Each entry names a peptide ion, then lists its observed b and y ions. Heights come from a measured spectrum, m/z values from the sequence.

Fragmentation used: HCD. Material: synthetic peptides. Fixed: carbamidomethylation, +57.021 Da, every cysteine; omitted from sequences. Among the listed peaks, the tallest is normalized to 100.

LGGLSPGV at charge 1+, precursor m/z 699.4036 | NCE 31
(171.113, 2) (b_2)
(175.108, 3) (y_2)
(228.134, 10) (b_3)
(272.160, 100) (y_3)
(341.218, 2) (b_4)
(359.193, 30) (y_4)
(428.250, 13) (b_5)
(525.303, 2) (b_6)
(582.325, 2) (b_7)

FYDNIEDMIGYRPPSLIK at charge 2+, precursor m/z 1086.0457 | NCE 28
(147.113, 12) (y_1)
(260.197, 10) (y_2)
(311.139, 10) (b_2)
(426.166, 10) (b_3)
(540.209, 20) (b_4)
(557.366, 2) (y_5)
(637.868, 2) (y_11^2+)
(653.293, 26) (b_5)
(654.419, 51) (y_6)
(759.903, 4) (y_13^2+)
(782.336, 6) (b_6)
(810.520, 31) (y_7)
(816.445, 6) (y_14^2+)
(873.466, 41) (y_15^2+)
(897.362, 16) (b_7)
(930.980, 21) (y_16^2+)
(956.451, 3) (b_16^2+)
(973.583, 20) (y_8)
(1012.512, 7) (y_17^2+)
(1012.993, 17) (b_17^2+)
(1028.403, 11) (b_8)
(1030.604, 100) (y_9)
(1141.487, 11) (b_9)
(1143.688, 28) (y_10)
(1198.509, 2) (b_10)
(1274.729, 30) (y_11)
(1361.572, 2) (b_11)
(1389.756, 23) (y_12)
(1517.673, 19) (b_12)
(1518.798, 35) (y_13)

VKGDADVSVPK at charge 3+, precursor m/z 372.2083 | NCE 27
(147.113, 8) (y_1)
(228.171, 5) (b_2)
(244.166, 100) (y_2)
(265.171, 2) (y_5^2+)
(293.645, 6) (b_6^2+)
(343.234, 9) (y_3)
(400.219, 3) (b_4)
(430.266, 42) (y_4)
(471.256, 6) (b_5)
(508.275, 2) (y_10^2+)
(529.334, 8) (y_5)
(586.283, 53) (b_6)
(644.361, 1) (y_6)
(685.352, 4) (b_7)
(772.384, 2) (b_8)

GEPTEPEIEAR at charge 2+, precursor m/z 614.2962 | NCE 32
(175.119, 7) (y_1)
(187.071, 7) (b_2)
(246.156, 12) (y_2)
(284.124, 3) (b_3)
(357.693, 10) (y_6^2+)
(375.199, 4) (y_3)
(385.172, 2) (b_4)
(488.283, 7) (y_4)
(514.214, 4) (b_5)
(521.264, 55) (y_9^2+)
(617.325, 4) (y_5)
(714.378, 100) (y_6)
(843.421, 28) (y_7)
(944.468, 22) (y_8)
(1041.521, 18) (y_9)

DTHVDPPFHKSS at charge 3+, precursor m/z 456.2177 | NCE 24
(106.050, 4) (y_1)
(193.082, 1) (y_2)
(217.082, 1) (b_2)
(321.177, 1) (y_3)
(351.682, 3) (y_6^2+)
(354.141, 3) (b_3)
(381.674, 2) (b_7^2+)
(400.208, 100) (y_7^2+)
(453.209, 5) (b_4)
(457.722, 1) (y_8^2+)
(458.236, 4) (y_4)
(507.256, 1) (y_9^2+)
(568.236, 44) (b_5)
(575.786, 4) (y_10^2+)
(605.304, 3) (y_5)
(665.289, 3) (b_6)
(702.357, 3) (y_6)

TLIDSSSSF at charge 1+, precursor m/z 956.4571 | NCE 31
(166.086, 6) (y_1)
(215.139, 100) (b_2)
(253.118, 16) (y_2)
(328.223, 16) (b_3)
(340.150, 12) (y_3)
(427.182, 5) (y_4)
(443.250, 26) (b_4)
(514.214, 4) (y_5)
(530.282, 12) (b_5)
(617.314, 4) (b_6)
(742.325, 5) (y_7)

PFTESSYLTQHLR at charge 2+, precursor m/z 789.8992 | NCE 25
(175.119, 32) (y_1)
(245.128, 65) (b_2)
(288.203, 25) (y_2)
(346.176, 41) (b_3)
(425.262, 37) (y_3)
(475.219, 49) (b_4)
(552.793, 3) (y_9^2+)
(553.320, 34) (y_4)
(562.251, 25) (b_5)
(617.315, 10) (y_10^2+)
(649.283, 9) (b_6)
(654.368, 89) (y_5)
(667.839, 100) (y_11^2+)
(741.373, 58) (y_12^2+)
(767.452, 68) (y_6)
(812.346, 15) (b_7)
(925.430, 18) (b_8)
(930.516, 58) (y_7)
(1017.548, 71) (y_8)
(1026.478, 9) (b_9)
(1104.580, 84) (y_9)
(1154.536, 4) (b_10)
(1233.622, 43) (y_10)
(1291.595, 13) (b_11)
(1334.670, 84) (y_11)
(1404.679, 13) (b_12)
(1481.738, 8) (y_12)

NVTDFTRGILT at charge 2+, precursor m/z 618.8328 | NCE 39
(120.066, 13) (y_1)
(214.119, 35) (b_2)
(233.150, 13) (y_2)
(315.166, 6) (b_3)
(430.193, 1) (b_4)
(559.356, 6) (y_5)
(577.262, 3) (b_5)
(660.404, 17) (y_6)
(678.309, 8) (b_6)
(807.472, 47) (y_7)
(834.410, 3) (b_7)
(891.432, 11) (b_8)
(922.499, 37) (y_8)
(1004.516, 6) (b_9)
(1023.547, 100) (y_9)

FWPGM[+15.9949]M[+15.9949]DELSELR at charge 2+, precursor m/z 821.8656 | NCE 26
(288.203, 1) (y_2)
(334.155, 6) (b_2)
(504.278, 1) (y_4)
(655.292, 100) (y_11^2+)
(748.331, 4) (y_12^2+)
(1212.524, 1) (y_10)
(1309.576, 10) (y_11)

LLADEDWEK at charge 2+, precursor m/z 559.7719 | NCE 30
(147.113, 2) (y_1)
(227.175, 26) (b_2)
(276.155, 4) (y_2)
(298.213, 2) (b_3)
(462.235, 9) (y_3)
(503.230, 1) (y_8^2+)
(577.262, 6) (y_4)
(706.304, 13) (y_5)
(821.331, 20) (y_6)
(892.368, 100) (y_7)
(1005.452, 17) (y_8)